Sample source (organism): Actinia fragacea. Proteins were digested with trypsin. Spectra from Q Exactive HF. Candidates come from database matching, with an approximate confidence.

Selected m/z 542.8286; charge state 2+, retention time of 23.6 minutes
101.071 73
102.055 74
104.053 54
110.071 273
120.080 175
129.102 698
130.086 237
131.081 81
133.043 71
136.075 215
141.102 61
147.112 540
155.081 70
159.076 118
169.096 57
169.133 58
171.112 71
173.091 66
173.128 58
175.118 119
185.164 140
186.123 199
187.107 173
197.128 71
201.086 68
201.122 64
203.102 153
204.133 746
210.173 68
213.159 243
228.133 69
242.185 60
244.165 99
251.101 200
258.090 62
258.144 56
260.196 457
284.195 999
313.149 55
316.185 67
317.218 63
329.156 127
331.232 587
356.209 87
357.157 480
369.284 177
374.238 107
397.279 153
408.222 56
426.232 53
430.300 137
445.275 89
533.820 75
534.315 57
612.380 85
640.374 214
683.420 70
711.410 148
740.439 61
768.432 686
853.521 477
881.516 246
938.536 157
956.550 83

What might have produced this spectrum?
RGDIVVAGIGK 0.99

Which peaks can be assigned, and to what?
  129.102 y1-H2O+
  130.086 y1-NH3+
  147.112 y1+
  186.123 y2-H2O+
  187.107 y2-NH3+
  204.133 y2+
  228.133 internal VAG
  317.218 y3+
  329.156 b3+
  356.209 b7++
  374.238 y4+
  445.275 y5+
  533.820 p-H2O++
  534.315 p-NH3++
  612.380 a6+
  640.374 b6+
  683.420 a7+
  711.410 b7+
  740.439 a8+
  768.432 b8+
  853.521 a9+
  881.516 b9+
  938.536 b10+

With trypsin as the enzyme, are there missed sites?
Cleavage was missed after R1, for a total of 1.

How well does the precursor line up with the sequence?
Theory gives m/z 542.8273; the error is then +2.4 ppm.

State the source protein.
C-1-tetrahydrofolate synthase, cytoplasmic (LOC116289095, A0A6P8HH08, Actinia tenebrosa), residues 209 to 219.